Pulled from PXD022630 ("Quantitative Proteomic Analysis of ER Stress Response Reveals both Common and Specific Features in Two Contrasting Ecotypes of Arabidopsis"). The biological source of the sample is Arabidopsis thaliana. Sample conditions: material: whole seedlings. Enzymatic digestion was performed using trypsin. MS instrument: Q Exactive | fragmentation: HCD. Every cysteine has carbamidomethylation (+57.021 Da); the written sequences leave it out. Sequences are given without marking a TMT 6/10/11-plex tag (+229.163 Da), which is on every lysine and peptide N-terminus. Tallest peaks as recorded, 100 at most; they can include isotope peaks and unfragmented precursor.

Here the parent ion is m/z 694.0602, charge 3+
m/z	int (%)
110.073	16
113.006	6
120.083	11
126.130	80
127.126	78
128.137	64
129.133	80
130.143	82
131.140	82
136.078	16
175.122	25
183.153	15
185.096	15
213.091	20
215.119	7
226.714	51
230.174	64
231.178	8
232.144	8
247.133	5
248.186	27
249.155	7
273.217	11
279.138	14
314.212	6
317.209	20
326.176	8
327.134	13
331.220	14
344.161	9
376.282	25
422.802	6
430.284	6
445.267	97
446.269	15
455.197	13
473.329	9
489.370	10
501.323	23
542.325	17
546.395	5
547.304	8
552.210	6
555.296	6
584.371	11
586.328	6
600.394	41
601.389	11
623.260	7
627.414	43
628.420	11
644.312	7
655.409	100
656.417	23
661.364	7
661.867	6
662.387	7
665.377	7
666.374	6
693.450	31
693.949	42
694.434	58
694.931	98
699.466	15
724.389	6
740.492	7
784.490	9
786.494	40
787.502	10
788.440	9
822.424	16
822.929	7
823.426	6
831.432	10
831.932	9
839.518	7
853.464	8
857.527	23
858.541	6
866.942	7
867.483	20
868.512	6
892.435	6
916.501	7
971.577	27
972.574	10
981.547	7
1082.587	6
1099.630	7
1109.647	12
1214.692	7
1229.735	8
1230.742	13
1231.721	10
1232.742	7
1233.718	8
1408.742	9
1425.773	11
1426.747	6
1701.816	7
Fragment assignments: 175.122 is y1 +R | 232.144 is y2 +G | 331.220 is y3 +V | 430.284 is y4 +V | 501.323 is y5 +A | 600.394 is y6 +V | 699.466 is y7 +V | 786.494 is y8 +S | 857.527 is y9 +A | 971.577 is y10 +N | 1099.630 is y11 +Q | 1425.773 is y14 +PDN | 317.209 is b1 +S | 445.267 is b2 +Q | 542.325 is b3 +P | 655.409 is b4 +I | 867.483 is b6 +PD | 981.547 is b7 +N | 215.119 is y2-NH3 | 839.518 is y9-H2O | 1408.742 is y14-NH3 | 627.414 is a4 | 185.096 is int(PD-CO) | 213.091 is int(PD) | 326.176 is int(IPD) | 327.134 is int(PDN) | 455.197 is int(PDNQ) | 230.174 is intact tag | 126.130 is reporter ion | 127.126 is reporter ion | 128.137 is reporter ion | 129.133 is reporter ion | 130.143 is reporter ion | 131.140 is reporter ion | 231.178 is intact tag 13C | 446.269 is b2 13C | 601.389 is y6 13C | 628.420 is a4 13C | 656.417 is b4 13C | 787.502 is y8 13C | 858.541 is y9 13C | 972.574 is y10 13C
Call: SQPIPDNQNASVVAVVGR
Probability correct: 0.99
Mods: only the fixed ones
Calculated mass: 2079.1276 Da
Mass error: +15.0 ppm
Share of listed intensity explained: 62%
Bonds covered: 16 of 17
Order taken from the database: P5-D6